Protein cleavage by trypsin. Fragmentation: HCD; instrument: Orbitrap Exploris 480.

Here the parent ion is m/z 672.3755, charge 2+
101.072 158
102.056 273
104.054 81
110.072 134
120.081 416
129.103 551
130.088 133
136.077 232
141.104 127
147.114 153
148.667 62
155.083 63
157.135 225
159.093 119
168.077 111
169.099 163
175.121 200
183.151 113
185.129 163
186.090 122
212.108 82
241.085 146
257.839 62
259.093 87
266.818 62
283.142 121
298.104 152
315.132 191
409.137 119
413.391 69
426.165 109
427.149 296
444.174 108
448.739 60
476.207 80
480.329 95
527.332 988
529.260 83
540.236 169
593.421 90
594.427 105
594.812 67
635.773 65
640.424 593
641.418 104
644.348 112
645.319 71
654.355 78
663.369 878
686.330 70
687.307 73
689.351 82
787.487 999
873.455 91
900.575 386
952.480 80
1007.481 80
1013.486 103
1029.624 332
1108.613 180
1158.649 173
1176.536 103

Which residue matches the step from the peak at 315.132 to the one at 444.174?
Here the gap is 129.042, a match for glutamate (E) with its residue mass of 129.043.

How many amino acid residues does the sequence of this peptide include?
12 residues in total.

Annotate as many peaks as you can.
y1 +R at 175.121 | y5 at 527.332 | y6 +L at 640.424 | y7 +F at 787.487 | y8 +L at 900.575 | y9 +E at 1029.624 | y10 +E at 1158.649 | b2 +QG at 186.090 | b3 +E at 315.132 | b4 +E at 444.174 | b2-H2O at 168.077 | b3-NH3 at 298.104 | b4-H2O at 426.165 | b4-NH3 at 427.149 | b5-NH3 at 540.236 | b6-H2O at 686.330 | b6-NH3 at 687.307 | a1 at 101.072 | precursor-H2O^2 at 663.369 | int(PA-CO) at 141.104 | int(AL-CO) at 157.135 | int(PA) at 169.099 | int(AL) at 185.129 | int(EE-H2O) at 241.085 | int(EE) at 259.093 | Imm-E at 102.056 | Imm-F at 120.081

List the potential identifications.
QGEELFLPAALR - 99%

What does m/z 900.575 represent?
The peak at m/z 900.575 is y8: the last 8 residues (LFLPAALR), charge 1+.

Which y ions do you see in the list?
y1, y5, y6, y7, y8, y9 and y10.

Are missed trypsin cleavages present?
It has none.

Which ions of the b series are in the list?
b2, b3 and b4.